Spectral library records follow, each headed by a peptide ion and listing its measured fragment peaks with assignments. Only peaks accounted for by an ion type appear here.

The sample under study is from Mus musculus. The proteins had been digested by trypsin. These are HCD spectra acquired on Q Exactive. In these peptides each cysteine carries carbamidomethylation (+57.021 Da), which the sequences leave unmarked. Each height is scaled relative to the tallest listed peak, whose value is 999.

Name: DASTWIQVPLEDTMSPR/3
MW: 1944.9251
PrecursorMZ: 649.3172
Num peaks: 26
159.076 234 a(2)
159.091 75 imm W
175.119 88 y(1)
183.149 248 internal PL-CO
187.071 234 b(2)
211.144 92 internal PL
242.150 85 internal IQ
255.146 86 y(2)-NH3
256.093 56 b(3)-H2O
272.173 179 y(2)
288.135 80 internal TW
357.140 73 b(4)-H2O
359.206 99 y(3)
455.213 81 internal PLED
490.244 170 y(4)
523.254 228 y(9) 2+
543.222 160 b(5)-H2O
591.295 352 y(5)
656.300 47 b(6)-H2O
674.319 63 b(6)
706.322 354 y(6)
835.357 460 y(7)
948.448 202 y(8)
1027.480 62 y(9)-H2O
1045.496 999 y(9)
1144.569 150 y(10)
Confidence: 99%